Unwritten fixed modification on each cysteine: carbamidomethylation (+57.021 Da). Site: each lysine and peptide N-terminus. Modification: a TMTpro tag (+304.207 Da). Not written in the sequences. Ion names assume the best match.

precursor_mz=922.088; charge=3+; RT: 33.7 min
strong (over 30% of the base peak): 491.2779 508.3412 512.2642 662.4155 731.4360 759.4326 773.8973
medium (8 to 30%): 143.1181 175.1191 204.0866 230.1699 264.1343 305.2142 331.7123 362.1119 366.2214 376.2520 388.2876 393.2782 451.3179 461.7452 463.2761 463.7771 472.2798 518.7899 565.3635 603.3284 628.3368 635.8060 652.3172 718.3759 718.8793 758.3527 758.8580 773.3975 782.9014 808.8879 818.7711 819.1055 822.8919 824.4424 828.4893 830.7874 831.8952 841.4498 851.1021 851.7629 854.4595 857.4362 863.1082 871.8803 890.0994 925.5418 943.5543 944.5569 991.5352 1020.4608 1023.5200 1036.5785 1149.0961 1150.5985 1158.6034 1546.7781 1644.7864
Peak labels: 662.4155: y4; 491.2779: b2; 731.4360: y5-H3PO4; 508.3412: y2; 512.2642: y7^2; 828.4893: y6-H3PO4; 925.5418: y7-H3PO4; 366.2214: y5-H3PO4^2; 305.2142: cleaved tag; 565.3635: y3; 451.3179: y1; 758.8580: b11-H3PO4^2 isotope; 1023.5200: y7; 376.2520: b1; 362.1119: int. PPS(+79.97); 758.3527: b11-H3PO4^2; 331.7123: y4^2; 628.3368: b3; 1020.4608: b6-H3PO4
Best match: ADHRS(+79.97)S(+79.97)PNVANQPPS(+79.97)PGGK
Confidence in the match: uncertain
Precursor neutral mass: 2763.242 Da

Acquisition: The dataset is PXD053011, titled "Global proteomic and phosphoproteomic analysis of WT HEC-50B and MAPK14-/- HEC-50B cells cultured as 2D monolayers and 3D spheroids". The sample originates from Homo sapiens. Conditions of this sample: strain: HEC-50B; material: cells; time: 12 days culture; extract: phosphopeptides (Fe-NTA enrichment); mixed conditions: wild type and MAPK14 knockout, 2D monolayer and 3D spheroid; fraction: 4. The protein sample was treated with trypsin for digestion. The fragmentation method was HCD, and the measurements were made on Orbitrap Exploris 480.